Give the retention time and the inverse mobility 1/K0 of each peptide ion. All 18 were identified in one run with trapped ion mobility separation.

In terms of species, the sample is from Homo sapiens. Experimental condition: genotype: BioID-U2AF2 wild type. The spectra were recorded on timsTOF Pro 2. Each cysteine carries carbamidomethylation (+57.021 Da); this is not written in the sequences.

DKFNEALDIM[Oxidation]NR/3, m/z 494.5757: 52.0 min, 1/K0 0.811
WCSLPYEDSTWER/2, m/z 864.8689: 70.2 min, 1/K0 1.092
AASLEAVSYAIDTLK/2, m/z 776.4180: 84.5 min, 1/K0 1.118
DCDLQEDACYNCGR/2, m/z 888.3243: 43.0 min, 1/K0 1.096
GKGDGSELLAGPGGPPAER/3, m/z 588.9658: 45.8 min, 1/K0 0.860
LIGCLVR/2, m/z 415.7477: 62.2 min, 1/K0 0.827
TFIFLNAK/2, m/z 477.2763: 68.5 min, 1/K0 0.837
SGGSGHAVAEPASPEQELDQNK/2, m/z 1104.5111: 41.5 min, 1/K0 1.212
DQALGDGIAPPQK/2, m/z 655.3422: 49.5 min, 1/K0 0.979
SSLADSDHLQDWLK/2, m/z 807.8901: 69.0 min, 1/K0 1.098
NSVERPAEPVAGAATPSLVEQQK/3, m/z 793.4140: 53.8 min, 1/K0 0.952
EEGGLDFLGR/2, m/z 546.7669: 65.7 min, 1/K0 0.882
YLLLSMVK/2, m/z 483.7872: 74.8 min, 1/K0 0.860
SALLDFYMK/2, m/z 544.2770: 76.3 min, 1/K0 0.922
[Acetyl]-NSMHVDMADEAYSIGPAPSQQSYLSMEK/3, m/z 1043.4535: 68.7 min, 1/K0 1.061
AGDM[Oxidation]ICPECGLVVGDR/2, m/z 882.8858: 60.3 min, 1/K0 1.085
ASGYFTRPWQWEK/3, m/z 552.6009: 62.8 min, 1/K0 0.792
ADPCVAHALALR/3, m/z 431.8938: 51.4 min, 1/K0 0.803